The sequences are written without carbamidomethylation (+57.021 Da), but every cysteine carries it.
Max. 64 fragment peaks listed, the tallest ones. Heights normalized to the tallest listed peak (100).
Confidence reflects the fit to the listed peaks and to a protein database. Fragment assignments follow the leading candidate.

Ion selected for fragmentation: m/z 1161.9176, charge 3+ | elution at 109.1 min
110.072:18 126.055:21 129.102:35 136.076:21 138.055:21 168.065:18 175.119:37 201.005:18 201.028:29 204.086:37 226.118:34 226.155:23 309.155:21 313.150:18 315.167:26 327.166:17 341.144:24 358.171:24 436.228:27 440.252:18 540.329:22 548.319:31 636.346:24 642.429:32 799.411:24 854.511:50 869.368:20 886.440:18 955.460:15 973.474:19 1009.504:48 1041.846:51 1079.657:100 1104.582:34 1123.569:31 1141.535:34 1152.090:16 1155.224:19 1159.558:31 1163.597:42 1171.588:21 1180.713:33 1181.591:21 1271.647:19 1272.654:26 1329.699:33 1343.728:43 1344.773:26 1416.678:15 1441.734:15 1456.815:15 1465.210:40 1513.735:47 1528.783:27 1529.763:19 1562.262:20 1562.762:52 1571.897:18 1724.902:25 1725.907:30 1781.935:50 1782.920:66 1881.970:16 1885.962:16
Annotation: y1 +R at 175.12 | y5 at 642.43 | y7 +PD at 854.51 | y9 +PK at 1079.66 | y9^2+ at 540.33 | y10 +T at 1180.71 | y13 +DIY at 1571.90 | y25^2+ at 1528.78 | b3 +SVQ at 315.17 | b6 +LAH at 636.35 | b7 +Y at 799.41 | b8 +S at 886.44 | b9 +S at 973.47 | b10 +W at 1159.56 | b9-18 at 955.46 | b10-18 at 1141.54 | imm(H) at 110.07 | imm(Y) at 136.08
Candidate peptides:
* SVQLAHYSSWPYTTQYDIYTPKPDIQIIR | strong, 90%
Mods: none
Elemental formula: C162H239N39O47
Monoisotopic mass: 3482.7511 Da
Mass error: -5.8 ppm
Matched intensity: 30%
Backbone bonds with an ion: 13 of 28
Observed mass: 3482.731 Da

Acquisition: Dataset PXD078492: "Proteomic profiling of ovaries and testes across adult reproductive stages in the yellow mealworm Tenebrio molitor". Source organism: Tenebrio molitor. The sample: material: ovary; time: 1 days post-eclosion. Proteins were cut into peptides with trypsin. Data were collected with HCD fragmentation on Q Exactive HF.